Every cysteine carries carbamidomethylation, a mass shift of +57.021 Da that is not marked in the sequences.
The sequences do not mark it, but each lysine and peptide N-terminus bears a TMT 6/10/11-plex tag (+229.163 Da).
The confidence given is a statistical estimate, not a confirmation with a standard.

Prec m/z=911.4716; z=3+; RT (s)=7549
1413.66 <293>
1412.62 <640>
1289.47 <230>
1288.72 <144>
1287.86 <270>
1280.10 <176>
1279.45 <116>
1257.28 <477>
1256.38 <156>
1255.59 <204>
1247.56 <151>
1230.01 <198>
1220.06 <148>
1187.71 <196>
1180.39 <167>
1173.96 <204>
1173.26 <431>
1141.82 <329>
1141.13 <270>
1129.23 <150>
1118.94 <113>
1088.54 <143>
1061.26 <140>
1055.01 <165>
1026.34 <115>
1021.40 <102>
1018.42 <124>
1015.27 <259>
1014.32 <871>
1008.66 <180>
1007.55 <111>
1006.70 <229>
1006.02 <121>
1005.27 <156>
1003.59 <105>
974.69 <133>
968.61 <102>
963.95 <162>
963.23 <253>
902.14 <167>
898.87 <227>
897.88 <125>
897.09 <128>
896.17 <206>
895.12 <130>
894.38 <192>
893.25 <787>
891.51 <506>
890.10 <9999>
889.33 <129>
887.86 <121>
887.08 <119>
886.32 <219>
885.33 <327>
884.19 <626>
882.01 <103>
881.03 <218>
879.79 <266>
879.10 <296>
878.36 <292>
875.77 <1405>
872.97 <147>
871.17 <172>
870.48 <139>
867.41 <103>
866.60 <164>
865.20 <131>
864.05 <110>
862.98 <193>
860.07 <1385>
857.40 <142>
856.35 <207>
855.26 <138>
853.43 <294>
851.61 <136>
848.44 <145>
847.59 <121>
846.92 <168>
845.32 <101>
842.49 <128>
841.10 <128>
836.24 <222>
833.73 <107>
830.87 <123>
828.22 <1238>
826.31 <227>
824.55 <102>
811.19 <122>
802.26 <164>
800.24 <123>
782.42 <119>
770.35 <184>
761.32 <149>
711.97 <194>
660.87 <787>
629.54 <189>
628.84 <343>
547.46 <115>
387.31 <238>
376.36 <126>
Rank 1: EGMLM[+15.9949]GVKPGEDASGPAEDLVR
Assignment confidence: 0.75
Other candidates: EGM[+15.9949]LMGVKPGEDASGPAEDLVR [0.20]
Same sequence; the site is what is uncertain.
Species: Homo sapiens
Neutral mass: 2731.393 Da
Peak identities (best match): 387.31 (y3) | 660.87 (b8^2+) | 856.35 (y8) | 857.40 (y8 iso1) | 860.07 (b12^2+) | 1014.32 (y10) | 1015.27 (y10 iso1) | 1412.62 (y14) | 1413.66 (y14 iso1)

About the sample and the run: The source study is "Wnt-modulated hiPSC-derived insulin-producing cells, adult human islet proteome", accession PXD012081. Sample: Homo sapiens. The sample: run type: fraction series; material: hiPSC-derived pancreatic endocrine cells and adult pancreatic islets (mixed in TMT pool); extract: basic pH reversed-phase peptide fraction. The proteins underwent trypsin digestion. The spectra come from Orbitrap Fusion, and fragmentation was by CID. Fragments were measured at unit resolution, so match them within 0.5 m/z.